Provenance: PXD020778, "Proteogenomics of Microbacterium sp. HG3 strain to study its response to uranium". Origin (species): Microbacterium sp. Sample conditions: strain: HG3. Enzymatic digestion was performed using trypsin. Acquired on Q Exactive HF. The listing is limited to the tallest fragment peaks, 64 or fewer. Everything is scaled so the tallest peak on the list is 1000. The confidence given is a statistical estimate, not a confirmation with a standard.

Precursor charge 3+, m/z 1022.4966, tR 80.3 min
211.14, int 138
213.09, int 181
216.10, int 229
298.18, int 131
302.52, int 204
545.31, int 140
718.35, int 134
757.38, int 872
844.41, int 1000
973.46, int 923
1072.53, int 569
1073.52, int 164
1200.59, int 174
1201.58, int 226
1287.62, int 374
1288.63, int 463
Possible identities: {"GSLSVDYVENGVGAPHPVSGAVESPDAEVAR": 0.60, "another sequence or form": 0.40}
Observed mass: 3064.468 Da
Fragment ions:
ion	m/z
y(5)	545.31
y(7)	757.38
y(8)	844.41
y(9)	973.46
y(10)	1072.53
y(12)	1200.59
y(13)	1287.62
int. PD	213.09
int. SGA	216.10
y(13) 13C	1288.63